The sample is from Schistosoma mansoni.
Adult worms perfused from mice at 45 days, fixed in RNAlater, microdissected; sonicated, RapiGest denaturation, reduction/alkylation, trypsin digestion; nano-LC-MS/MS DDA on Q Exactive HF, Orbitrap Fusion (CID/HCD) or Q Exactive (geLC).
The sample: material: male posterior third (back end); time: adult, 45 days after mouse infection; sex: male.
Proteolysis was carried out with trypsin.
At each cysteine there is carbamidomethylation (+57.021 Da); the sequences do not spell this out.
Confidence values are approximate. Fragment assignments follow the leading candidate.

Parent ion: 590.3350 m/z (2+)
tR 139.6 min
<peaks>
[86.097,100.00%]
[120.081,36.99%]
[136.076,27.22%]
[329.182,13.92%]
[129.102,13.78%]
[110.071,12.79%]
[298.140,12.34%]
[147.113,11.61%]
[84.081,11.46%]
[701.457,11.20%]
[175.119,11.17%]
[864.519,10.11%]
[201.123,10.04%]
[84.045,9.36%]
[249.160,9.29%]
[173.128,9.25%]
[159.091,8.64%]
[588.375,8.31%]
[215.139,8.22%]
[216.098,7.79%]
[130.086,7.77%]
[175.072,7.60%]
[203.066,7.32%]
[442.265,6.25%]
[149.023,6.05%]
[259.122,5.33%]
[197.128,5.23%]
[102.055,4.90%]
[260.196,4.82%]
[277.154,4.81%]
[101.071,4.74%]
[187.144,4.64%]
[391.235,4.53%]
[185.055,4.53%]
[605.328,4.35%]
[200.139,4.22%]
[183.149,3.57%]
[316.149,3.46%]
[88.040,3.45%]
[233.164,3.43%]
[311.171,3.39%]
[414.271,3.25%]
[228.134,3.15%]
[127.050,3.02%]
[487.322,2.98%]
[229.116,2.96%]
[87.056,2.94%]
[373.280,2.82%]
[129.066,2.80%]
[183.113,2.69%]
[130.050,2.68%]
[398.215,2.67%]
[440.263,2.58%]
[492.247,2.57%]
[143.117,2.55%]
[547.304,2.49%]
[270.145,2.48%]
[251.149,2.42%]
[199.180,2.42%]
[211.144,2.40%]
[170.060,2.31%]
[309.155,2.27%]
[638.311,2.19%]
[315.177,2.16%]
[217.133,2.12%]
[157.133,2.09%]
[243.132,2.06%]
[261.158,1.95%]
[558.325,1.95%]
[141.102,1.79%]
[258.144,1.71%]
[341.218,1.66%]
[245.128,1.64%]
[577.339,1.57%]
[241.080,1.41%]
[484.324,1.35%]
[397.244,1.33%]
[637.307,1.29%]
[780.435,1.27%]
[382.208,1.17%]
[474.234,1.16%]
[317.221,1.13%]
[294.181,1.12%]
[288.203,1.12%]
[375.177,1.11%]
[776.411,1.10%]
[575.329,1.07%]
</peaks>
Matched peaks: 147.113 (y1 +K), 260.196 (y2 +L), 373.280 (y3 +L), 487.322 (y4 +N), 588.375 (y5 +T), 701.457 (y6 +I), 864.519 (y7 +Y), 203.066 (b2 +DS), 316.149 (b3 +L), 129.102 (y1-H2O), 130.086 (y1-NH3), 185.055 (b2-H2O), 298.140 (b3-H2O), 88.040 (a1), 175.072 (a2), 173.128 (internal SL-CO), 183.113 (internal SL-H2O), 187.144 (internal IT-CO), 197.128 (internal IT-H2O), 200.139 (internal NL-CO), 201.123 (internal SL), 215.139 (internal IT), 216.098 (internal TN), 228.134 (internal NL), 249.160 (internal LY-CO), 277.154 (internal LY), 311.171 (internal ITN-H2O), 329.182 (internal ITN), 341.218 (internal NLL), 442.265 (internal ITNL), 492.247 (internal YITN), 84.081 (Imm-K-NH3), 86.097 (Imm-L/I), 87.056 (Imm-N), 136.076 (Imm-Y)
Peptide: DSLYITNLLK
Estimated probability: 0.99
Other candidates: none
Elemental formula: C54H90N12O17
Mass error: +0.6 ppm
Share of listed intensity explained: 65%
Bonds covered: 8 of 9
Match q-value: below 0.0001
Order not shown by the fragments: D1-S2